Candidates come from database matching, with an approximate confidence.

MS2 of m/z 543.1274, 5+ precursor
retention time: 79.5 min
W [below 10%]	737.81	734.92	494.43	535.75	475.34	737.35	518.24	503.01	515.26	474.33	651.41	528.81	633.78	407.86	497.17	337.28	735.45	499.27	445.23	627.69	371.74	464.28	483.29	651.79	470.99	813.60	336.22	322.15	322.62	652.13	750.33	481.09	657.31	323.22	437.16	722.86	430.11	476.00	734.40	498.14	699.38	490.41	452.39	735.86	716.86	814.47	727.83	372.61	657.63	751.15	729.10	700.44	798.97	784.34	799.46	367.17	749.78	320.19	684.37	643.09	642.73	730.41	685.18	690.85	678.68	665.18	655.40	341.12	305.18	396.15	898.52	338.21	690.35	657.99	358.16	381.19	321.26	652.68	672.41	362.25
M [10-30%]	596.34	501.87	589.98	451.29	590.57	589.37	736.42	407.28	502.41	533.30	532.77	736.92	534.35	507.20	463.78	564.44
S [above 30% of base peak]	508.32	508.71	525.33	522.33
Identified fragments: 451.29 [y1 +K[TMTpro]], 501.87 [y6(2+)], 596.34 [y14(3+)], 475.34 [b2 +[TMTpro]-GI], 813.60 [b6], 452.39 [y1 M+1], 814.47 [b6 M+1]
Best candidate: [TMTpro]-GIAPVALPTQGTDALIRPGQK[TMTpro], 90%
Mods: a TMTpro tag on the N-terminus and a TMTpro tag on K21
Calculated mass: 2710.5991 Da
Precursor mass error: +0.6 ppm
Bond coverage: 5 of 20
Protein's organism: Streptomyces formicae

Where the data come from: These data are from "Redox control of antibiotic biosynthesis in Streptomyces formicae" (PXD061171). Species: Streptomyces formicae. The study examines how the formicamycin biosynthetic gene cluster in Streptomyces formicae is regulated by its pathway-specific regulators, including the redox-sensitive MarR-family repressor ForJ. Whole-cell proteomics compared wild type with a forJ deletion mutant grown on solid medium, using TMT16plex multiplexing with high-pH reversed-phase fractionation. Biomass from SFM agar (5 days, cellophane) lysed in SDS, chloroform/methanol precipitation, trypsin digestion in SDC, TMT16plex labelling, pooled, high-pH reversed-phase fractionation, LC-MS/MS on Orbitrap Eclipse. Conditions of this sample: material: whole-cell biomass; medium: SFM agar; time: 5 days growth. The proteins had been digested by trypsin. Fragmentation by CID; spectra measured on Orbitrap Eclipse. MS2 resolution: low (0.5 m/z tolerance).